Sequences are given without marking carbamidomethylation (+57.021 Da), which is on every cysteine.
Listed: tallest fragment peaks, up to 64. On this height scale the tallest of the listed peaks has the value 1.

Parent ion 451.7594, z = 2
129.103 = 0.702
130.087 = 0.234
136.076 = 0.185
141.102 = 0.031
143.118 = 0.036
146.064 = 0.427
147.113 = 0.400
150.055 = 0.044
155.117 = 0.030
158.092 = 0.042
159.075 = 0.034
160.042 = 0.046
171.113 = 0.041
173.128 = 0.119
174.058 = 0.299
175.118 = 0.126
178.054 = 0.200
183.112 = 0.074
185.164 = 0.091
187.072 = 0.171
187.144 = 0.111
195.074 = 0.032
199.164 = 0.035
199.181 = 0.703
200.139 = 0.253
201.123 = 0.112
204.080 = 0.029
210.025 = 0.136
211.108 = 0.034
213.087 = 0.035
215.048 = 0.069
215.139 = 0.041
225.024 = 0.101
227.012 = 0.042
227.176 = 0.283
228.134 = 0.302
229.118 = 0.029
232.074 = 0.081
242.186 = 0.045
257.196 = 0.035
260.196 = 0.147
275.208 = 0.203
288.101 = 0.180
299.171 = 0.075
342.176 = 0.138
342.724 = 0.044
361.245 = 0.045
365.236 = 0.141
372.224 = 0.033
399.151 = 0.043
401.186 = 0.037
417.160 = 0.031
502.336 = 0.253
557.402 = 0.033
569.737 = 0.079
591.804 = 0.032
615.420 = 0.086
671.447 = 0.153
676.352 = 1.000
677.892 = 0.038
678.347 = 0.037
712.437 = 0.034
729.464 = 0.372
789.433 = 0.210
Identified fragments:
- 147.11: y1 +K
- 275.21: y2 +K
- 502.34: y4 +NI
- 615.42: y5 +I
- 729.46: y6 +N
- 365.24: y6^2
- 174.06: b1 +[+42.0106]-M
- 288.10: b2 +N
- 401.19: b3 +I
- 129.10: y1-H2O
- 130.09: y1-NH3
- 257.20: y2-H2O
- 712.44: y6-NH3
- 146.06: a1
- 342.18: internal NIN
Putative IDs:
- [+42.0106]-MNINIKK (prob. 95%)
PTMs: acetylation on the N-terminus
Molecular formula: C39H71N11O11S
Calculated mass: 901.5055 Da
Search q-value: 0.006
Protein: Ubiquitin-like domain-containing protein (DDB_G0283971, Q54QA5)
Residues: 1-7
Residues the ladder does not order: N4-I5

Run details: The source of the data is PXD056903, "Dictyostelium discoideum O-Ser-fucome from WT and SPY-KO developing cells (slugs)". Sample: Dictyostelium discoideum. Sample details: strain: AX3; genotype: wild type; treatment: immunoprecipitation with anti-O-Ser-fucose antibody; extract: anti-FOS immunoprecipitate. Protease: trypsin. Spectra were recorded on Q Exactive Plus using HCD fragmentation.